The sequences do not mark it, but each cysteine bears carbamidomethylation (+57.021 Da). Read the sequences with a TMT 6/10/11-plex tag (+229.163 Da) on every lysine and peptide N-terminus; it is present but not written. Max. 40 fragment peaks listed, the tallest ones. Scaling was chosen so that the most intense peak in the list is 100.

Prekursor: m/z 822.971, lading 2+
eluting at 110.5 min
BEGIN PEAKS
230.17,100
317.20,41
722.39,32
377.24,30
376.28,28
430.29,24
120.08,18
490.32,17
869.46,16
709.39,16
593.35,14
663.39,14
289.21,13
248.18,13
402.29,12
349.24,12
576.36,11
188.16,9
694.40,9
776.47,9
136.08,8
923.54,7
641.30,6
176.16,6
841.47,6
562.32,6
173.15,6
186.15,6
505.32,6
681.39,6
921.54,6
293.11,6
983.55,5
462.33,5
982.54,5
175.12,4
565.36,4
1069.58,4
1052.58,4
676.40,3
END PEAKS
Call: SIYEFLSAEK (confidence 99%)
Modified residues: only the fixed ones
Calculated monoisotopic mass: 1643.9176 Da
Explained intensity: 72%
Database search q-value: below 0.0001
Protein: Sacsin (Sacs, Q9JLC8)
Protein positions: 3777-3786
Protein's organism: Mus musculus
Neutral mass: 1643.927 Da
Order taken from the database: none
Peak annotations: whole tag = 230.17, b1 = 317.20, b4 = 722.39, y1 = 376.28, b2 = 430.29, imm F = 120.08, b5 = 869.46, b3 = 593.35, y4 = 663.39, a1 = 289.21, a2 = 402.29, y3 = 576.36, a4 = 694.40, y5 = 776.47, imm Y = 136.08, y6 = 923.54, a5 = 841.47, y2 = 505.32, int. YE = 293.11, b6 13C = 983.55, b6 = 982.54, a3 = 565.36, b7 = 1069.58, y7 = 1052.58

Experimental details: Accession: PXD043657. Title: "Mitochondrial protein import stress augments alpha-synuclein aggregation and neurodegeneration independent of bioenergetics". Sample origin: Mus musculus. Recorded for this sample: material: spinal cord, Triton X-100 insoluble fraction; extract: 0.5% Triton X-100 insoluble fraction. The digestion used trypsin. Data were collected on Orbitrap Fusion Lumos.